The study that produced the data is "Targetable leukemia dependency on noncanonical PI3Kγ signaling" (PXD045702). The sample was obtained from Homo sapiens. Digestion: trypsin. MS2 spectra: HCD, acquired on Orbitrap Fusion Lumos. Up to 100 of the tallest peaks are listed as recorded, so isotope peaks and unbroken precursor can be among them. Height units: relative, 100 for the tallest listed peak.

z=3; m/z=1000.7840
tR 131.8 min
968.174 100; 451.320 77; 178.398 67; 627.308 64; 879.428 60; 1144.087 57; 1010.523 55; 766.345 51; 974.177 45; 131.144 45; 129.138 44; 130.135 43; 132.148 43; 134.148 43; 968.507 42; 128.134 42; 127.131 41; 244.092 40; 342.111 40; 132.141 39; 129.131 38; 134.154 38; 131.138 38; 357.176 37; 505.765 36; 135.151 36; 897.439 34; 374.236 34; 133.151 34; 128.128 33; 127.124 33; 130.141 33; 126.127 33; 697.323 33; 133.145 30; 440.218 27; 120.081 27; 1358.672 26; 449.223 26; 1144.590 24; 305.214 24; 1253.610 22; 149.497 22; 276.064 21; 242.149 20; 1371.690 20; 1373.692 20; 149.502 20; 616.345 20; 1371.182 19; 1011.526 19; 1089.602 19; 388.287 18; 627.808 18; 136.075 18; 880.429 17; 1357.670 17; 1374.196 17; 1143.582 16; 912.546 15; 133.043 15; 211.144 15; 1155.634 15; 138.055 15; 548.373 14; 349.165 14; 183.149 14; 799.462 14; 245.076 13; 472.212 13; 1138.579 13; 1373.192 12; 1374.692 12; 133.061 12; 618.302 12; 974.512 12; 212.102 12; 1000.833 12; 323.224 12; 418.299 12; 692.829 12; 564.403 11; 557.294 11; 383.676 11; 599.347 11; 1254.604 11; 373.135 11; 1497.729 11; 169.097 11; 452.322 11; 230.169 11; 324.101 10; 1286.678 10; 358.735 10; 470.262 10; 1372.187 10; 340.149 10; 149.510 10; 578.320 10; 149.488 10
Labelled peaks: immonium F = 120.081, tag reporter = 126.127, tag reporter = 127.124, tag reporter = 127.131, tag reporter = 128.128, tag reporter = 128.134, tag reporter = 129.131, tag reporter = 129.138, tag reporter = 130.135, tag reporter = 130.141, tag reporter = 131.138, tag reporter = 131.144, tag reporter = 132.141, tag reporter = 132.148, immonium C(cam) = 133.043, tag reporter = 133.145, tag reporter = 133.151, tag reporter = 134.148, tag reporter = 134.154, tag reporter = 135.151, immonium Y = 136.075, tag ion = 305.214, y_2-H2O = 324.101, y_2 = 342.111, int LQD = 357.176, int GDEA = 373.135, int LLQD = 470.262, b_1 = 472.212, b_3-H3PO4 = 599.347, b_3 = 697.323, b_4-H2O = 766.345, b_5-H3PO4 = 799.462, b_5-H2O = 879.428, b_5-H2O M+1 = 880.429, b_5 = 897.439, b_6-H3PO4 = 912.546, b_6 = 1010.523, b_6 M+1 = 1011.526, b_7 = 1138.579, b_8-H3PO4 = 1155.634, b_8 = 1253.610, b_8 M+1 = 1254.604, b_9-H3PO4 = 1286.678, b_10 = 1497.729
Putative IDs: {"(tmtpro)-S(ph)PQSLLQDMLATGGFLQGDEADC(cam)Y": "90%"}
Chemical formula: C119[13C]7H196N29[15N]2O47PS2 | Backbone bonds with an ion: 8 of 23 | Measured neutral mass: 2999.330 Da | Stretches of unproven order: P2-Q3, S4-L5, M9-L10, A11-D22, C23-Y24